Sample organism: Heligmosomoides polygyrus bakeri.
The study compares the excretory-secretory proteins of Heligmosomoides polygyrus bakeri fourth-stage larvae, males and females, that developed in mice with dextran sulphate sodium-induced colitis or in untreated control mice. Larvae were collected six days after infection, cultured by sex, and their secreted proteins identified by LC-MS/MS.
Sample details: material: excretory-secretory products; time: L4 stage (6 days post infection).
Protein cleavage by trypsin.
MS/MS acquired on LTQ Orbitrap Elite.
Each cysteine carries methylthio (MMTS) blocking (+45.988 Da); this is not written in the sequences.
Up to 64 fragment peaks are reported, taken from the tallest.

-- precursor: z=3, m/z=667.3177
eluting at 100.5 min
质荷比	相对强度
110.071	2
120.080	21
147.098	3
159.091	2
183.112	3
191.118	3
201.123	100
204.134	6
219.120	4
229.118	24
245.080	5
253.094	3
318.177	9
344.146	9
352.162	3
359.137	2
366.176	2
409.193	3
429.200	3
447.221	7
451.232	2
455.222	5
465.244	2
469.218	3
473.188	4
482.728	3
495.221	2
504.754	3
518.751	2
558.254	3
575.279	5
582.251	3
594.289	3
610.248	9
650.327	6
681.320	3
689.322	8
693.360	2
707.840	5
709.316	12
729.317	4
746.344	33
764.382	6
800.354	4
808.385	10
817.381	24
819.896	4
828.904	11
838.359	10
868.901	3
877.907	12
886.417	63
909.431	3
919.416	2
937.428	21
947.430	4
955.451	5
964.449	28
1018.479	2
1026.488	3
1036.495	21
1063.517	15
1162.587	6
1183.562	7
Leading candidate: DLDEIDHVVFAGNQENGK (confident, 99%)
Formula: C85H130N24O32; Theoretical neutral mass: 1998.9283 Da; Cleavages seen: 15 of 17; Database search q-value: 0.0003; Protein match: Oncosphere protein (HPBE_LOCUS290, A0A183F2E3); Protein positions: 69-86; Observed mass: 1998.931 Da; Stretches of unproven order: D1-L2, G17-K18
Peak assignments:
110.071,imm. H
120.080,imm. F
201.123,a2
204.134,y2
229.118,b2
253.094,internal-DH
318.177,y3
344.146,b3
352.162,internal-DHV
366.176,internal-IDH
409.193,y8^2+
447.221,y4
451.232,internal-DHVV
465.244,internal-IDHV
469.218,b8^2+
473.188,b4
482.728,y9^2+
495.221,internal-EIDH
518.751,b9^2+
558.254,y5-NH3
575.279,y5
650.327,y12^2+
689.322,y6
707.840,y13^2+
729.317,y7-NH3
746.344,y7
764.382,y14^2+
800.354,y8-NH3
817.381,y8
819.896,y15-H2O^2+
828.904,y15^2+
838.359,b7
877.907,y16-NH3^2+
886.417,y16^2+
909.431,a8
919.416,b8-H2O
937.428,b8
947.430,y9-NH3
964.449,y9
1018.479,b9-H2O
1036.495,b9
1063.517,y10
1162.587,y11
1183.562,b10